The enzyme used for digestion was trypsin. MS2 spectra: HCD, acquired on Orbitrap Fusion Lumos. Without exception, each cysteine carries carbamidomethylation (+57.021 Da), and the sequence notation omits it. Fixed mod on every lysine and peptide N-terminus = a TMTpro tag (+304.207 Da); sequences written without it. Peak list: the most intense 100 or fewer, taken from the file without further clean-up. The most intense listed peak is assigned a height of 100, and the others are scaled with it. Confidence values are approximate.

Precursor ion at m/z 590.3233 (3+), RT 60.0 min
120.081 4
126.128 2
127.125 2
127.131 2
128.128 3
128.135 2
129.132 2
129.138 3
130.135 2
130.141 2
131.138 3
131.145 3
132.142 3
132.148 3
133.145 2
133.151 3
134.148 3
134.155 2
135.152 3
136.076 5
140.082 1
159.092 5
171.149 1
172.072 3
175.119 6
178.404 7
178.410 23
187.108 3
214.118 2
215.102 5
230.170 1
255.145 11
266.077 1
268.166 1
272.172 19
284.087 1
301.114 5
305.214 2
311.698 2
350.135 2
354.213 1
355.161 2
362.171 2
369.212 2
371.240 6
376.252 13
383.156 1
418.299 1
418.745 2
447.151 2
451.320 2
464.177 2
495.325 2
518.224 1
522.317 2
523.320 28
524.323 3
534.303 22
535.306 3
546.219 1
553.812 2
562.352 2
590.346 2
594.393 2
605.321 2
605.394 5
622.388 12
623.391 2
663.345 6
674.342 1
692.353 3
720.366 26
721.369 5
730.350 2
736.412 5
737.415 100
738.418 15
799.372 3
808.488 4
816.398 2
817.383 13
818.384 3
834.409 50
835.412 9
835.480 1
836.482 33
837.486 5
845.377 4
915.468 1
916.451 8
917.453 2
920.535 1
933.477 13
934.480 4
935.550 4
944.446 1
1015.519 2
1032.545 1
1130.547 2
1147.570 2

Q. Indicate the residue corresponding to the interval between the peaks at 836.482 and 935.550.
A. The residue mass of valine (V) is 99.068, which matches the gap of 99.068.

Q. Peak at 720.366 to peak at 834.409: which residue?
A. The peaks are 114.043 apart, matching asparagine (N) with residue mass 114.043.

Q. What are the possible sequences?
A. {"AFVDVVNGEYVPR": 0.99}

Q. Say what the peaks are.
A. 737.415: b4+; 834.409: y7+; 836.482: b5+; 523.320: b2+; 720.366: y6+; 534.303: y4+; 272.172: y2+; 738.418: b4+ M+1; 376.252: b1+; 933.477: y8+; 817.383: y7-NH3+; 622.388: b3+; 255.145: y2-NH3+; 835.412: y7+ M+1; 916.451: y8-NH3+; 663.345: y5+; 371.240: y3+; 175.119: y1+; 837.486: b5+ M+1; 215.102: internal VD; 721.369: y6+ M+1; 301.114: internal NGE; 136.076: imm Y; 120.081: imm F; 935.550: b6+; 934.480: y8+ M+1; 808.488: a5+; 535.306: y4+ M+1; 128.128: tag reporter; 129.138: tag reporter; 187.108: internal VD-CO; 131.145: tag reporter; 131.138: tag reporter; 172.072: internal NG; 132.142: tag reporter; 132.148: tag reporter; 134.148: tag reporter; 524.323: b2+ M+1; 818.384: y7-NH3+ M+1; 135.152: tag reporter; 133.151: tag reporter; 126.128: tag reporter; 1130.547: y10-NH3+; 362.171: internal FVD; 130.135: tag reporter; 130.141: tag reporter; 495.325: a2+; 129.132: tag reporter; 127.131: tag reporter; 134.155: tag reporter; 464.177: internal NGEY; 350.135: internal GEY; 128.135: tag reporter; 133.145: tag reporter; 127.125: tag reporter; 917.453: y8-NH3+ M+1; 623.391: b3+ M+1; 214.118: internal VN; 305.214: whole tag; 1147.570: y10+; 1015.519: y9-NH3+; 816.398: y7-H2O+; 594.393: a3+; 354.213: y3-NH3+; 1032.545: y9+; 915.468: y8-H2O+

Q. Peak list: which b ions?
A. b1, b2, b3, b4, b5 and b6.